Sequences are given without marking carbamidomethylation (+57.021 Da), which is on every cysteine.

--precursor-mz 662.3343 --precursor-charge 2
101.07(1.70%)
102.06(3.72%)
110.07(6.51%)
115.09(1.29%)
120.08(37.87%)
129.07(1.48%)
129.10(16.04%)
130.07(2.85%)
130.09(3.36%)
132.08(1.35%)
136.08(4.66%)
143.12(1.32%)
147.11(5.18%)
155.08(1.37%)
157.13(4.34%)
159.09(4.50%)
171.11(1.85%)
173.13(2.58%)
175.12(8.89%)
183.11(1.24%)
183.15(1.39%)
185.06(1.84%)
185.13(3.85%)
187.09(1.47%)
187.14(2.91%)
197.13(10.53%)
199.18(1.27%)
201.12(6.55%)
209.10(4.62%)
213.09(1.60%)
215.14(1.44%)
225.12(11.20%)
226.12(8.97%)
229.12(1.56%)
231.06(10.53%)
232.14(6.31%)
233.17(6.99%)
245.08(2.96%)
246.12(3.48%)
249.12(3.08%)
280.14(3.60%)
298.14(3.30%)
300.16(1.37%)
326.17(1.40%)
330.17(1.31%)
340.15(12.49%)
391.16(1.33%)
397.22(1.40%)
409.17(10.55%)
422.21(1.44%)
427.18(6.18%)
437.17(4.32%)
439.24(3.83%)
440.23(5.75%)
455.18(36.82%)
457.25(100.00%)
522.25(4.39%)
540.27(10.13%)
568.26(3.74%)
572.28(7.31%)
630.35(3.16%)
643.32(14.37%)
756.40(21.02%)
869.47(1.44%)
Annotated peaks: 175.12 -> y1 +R | 232.14 -> y2 +G | 457.25 -> y4 +PQ | 572.28 -> y5 +D | 643.32 -> y6 +A | 756.40 -> y7 +L | 225.12 -> b2 +[-17.0265]-QL | 340.15 -> b3 +D | 455.18 -> b4 +D | 568.26 -> b5 +I | 439.24 -> y4-H2O | 440.23 -> y4-NH3 | 437.17 -> b4-H2O | 197.13 -> a2 | 427.18 -> a4 | 540.27 -> a5 | 157.13 -> int. LA-CO | 185.13 -> int. LA | 201.12 -> int. LD-CO | 213.09 -> int. DP | 226.12 -> int. PQ | 229.12 -> int. LD | 231.06 -> int. DD | 101.07 -> immonium Q
Peptide: [-17.0265]-QLDDILADPQGR
Chance of being right: 90%
Formula: C56H90N16O21
Calculated mass: 1322.6466 Da
Error: +5.6 ppm
Explained intensity: 65%
Cleavages seen: 9 of 11
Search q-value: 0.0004
Measured neutral mass: 1322.654 Da
Residues the ladder does not order: Q1-L2, P9-Q10

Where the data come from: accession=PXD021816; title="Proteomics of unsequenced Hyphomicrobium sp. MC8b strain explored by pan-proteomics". Sample origin: Hyphomicrobium sp. MC8b. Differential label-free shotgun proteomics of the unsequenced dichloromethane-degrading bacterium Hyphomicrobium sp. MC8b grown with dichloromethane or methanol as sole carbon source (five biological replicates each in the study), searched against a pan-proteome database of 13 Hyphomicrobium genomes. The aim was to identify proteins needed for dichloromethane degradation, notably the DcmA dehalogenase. The digesting enzyme was trypsin. Instrument used: Q Exactive HF.